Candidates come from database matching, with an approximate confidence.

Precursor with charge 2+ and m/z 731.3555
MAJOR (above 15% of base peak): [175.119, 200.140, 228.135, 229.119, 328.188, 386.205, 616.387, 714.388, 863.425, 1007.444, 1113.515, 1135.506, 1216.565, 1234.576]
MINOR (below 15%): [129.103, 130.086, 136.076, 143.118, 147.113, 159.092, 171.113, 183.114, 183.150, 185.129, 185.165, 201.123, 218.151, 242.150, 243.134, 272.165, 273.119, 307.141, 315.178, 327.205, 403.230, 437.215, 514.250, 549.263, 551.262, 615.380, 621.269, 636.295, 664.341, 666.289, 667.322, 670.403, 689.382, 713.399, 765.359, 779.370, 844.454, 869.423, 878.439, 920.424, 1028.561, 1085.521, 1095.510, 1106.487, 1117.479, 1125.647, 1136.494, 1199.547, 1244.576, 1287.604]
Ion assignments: 147.113 (y1), 218.151 (y2), 920.424 (y8), 1007.444 (y9), 1135.506 (y10), 1234.576 (y11), 228.135 (b2), 327.205 (b3), 863.425 (b8), 1113.515 (b10), 1244.576 (b11), 129.103 (y1-H2O), 130.086 (y1-NH3), 201.123 (y2-NH3), 1216.565 (y11-H2O), 1095.510 (b10-H2O), 200.140 (a2), 1085.521 (a10), 386.205 (int VQSA), 136.076 (immonium Y)
Candidate sequences:
- NIVQSALDYSMAK with a sodium ion in place of a proton (+21.982 Da); the site is not settled (confidence 90%)
Neutral mass: 1460.696 Da

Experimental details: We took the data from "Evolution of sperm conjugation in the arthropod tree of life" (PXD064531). Sample details: organism: Cuerna striata; material: spermatostyles (pooled from several males); extract: SDS-PAGE gel slice, in-gel tryptic digest; fraction: gel slice 3. Peptides were generated by digestion with trypsin. MS/MS acquired on Orbitrap Fusion Lumos.